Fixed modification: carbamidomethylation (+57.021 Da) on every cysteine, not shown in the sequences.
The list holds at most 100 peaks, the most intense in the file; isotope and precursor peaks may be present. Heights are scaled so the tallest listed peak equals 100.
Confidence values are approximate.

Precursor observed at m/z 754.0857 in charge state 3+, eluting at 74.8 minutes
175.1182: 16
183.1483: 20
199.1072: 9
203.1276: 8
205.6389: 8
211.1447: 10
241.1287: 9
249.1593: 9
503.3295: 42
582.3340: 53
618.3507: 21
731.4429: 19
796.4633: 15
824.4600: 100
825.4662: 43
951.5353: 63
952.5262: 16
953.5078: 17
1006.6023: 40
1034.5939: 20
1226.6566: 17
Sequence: TRPINLEPIFQGYIDSLKR
Certainty: 99%
Other candidates: none close
Chemical formula: C103H166N28O29; Theoretical neutral mass: 2259.2376 Da; Precursor error: -1.0 ppm; Share of listed intensity explained: 91%; From protein: Keratin, type II cytoskeletal 2 epidermal (KRT2, P35908); Precursor neutral mass: 2259.235 Da; Peptide ends: one end was not made by the enzyme; Order taken from the database: T1-P3, I4-N5, L6-E7, P8-I9, F10-Q11, G12-Y13, S16-K18
Peak identities: 175.1182 is y1, 183.1483 is internal PI-CO, 211.1447 is internal PI, 241.1287 is b2-NH3, 503.3295 is y4, 582.3340 is b5, 618.3507 is y5, 731.4429 is y6, 796.4633 is a7, 824.4600 is b7, 825.4662 is b7 13C, 951.5353 is y8, 953.5078 is y16++, 1006.6023 is a9, 1034.5939 is b9, 1226.6566 is y10

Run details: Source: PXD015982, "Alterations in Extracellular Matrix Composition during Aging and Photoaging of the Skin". Organism(s): Homo sapiens. Recorded for this sample: material: skin, inner arm (sun-protected); extract: insoluble ECM fraction (CNBr digest). Enzyme used for proteolysis: trypsin. Instrument | LTQ Orbitrap Velos.